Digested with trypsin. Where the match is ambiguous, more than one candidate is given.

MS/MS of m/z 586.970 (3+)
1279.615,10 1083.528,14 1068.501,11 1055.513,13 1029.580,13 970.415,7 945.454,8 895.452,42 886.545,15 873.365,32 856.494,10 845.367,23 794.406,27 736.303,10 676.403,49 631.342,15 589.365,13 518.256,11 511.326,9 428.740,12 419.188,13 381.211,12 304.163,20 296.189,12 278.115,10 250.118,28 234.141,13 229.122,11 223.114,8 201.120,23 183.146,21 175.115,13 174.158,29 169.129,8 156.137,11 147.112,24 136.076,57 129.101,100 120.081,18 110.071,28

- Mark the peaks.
  y(1) +K (147.11), y(2) +S (234.14), y(3) +F (381.21), y(6) +PVV (676.40), y(8) +PL (886.55), b(6) (736.30), b(7) +H (873.37), b(8) +P (970.42), b(11) +LPV (1279.62), y(1)-H2O (129.10), b(5)-H2O^2+ (278.12), a(7) (845.37), H immonium (110.07), F immonium (120.08), Y immonium (136.08)

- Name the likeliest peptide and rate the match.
  YSAHNYHPLPVVFSK [firm]

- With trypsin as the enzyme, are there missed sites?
  None were missed.